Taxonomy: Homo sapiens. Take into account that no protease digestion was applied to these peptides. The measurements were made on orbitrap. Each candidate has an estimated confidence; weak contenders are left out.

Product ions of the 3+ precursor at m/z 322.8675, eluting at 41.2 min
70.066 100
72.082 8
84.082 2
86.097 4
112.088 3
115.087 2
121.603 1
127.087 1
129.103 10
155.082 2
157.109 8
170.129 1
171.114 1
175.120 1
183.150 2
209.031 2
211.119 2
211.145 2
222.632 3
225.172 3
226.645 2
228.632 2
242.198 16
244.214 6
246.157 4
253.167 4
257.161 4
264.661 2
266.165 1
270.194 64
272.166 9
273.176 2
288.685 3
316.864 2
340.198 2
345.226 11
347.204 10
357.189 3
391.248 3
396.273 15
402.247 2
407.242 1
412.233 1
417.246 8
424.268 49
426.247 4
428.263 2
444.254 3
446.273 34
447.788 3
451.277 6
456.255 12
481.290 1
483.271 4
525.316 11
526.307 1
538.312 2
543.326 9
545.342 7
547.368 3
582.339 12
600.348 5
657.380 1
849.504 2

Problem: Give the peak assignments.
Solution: y3+ = 345.226 | y4+ = 446.273 | y5+ = 543.326 | y5++ = 272.166 | y6+ = 600.348 | b2+ = 270.194 | b4+ = 424.268 | b7++ = 347.204 | b8+ = 849.504 | y2-NH3+ = 257.161 | y4-H2O+ = 428.263 | y5-H2O+ = 525.316 | y6-H2O+ = 582.339 | y7-H2O++ = 340.198 | b2-NH3+ = 253.167 | b2-NH3++ = 127.087 | b3-H2O++ = 175.120 | b4-NH3+ = 407.242 | a2+ = 242.198 | a4+ = 396.273 | precursor-H2O+++ = 316.864 | int PG = 155.082 | int LP-CO = 183.150 | int LP = 211.145 | int PTAR = 426.247 | Imm-P = 70.066 | Imm-V = 72.082 | Imm-L/I = 86.097 | Imm-R-NH3 = 112.088

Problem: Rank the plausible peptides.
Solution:
1. RLPGPTARV - almost certain

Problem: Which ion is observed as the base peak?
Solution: The ion at m/z 70.066 is Imm-P, corresponding to the immonium ion of proline.

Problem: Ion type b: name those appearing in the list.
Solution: b2, b4, b7 and b8.

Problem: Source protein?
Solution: Neuron navigator 2 (NAV2, Q8IVL1), residues 280 to 288.

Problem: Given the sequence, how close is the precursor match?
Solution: With a calculated m/z of 322.8663, the error comes to +3.7 ppm.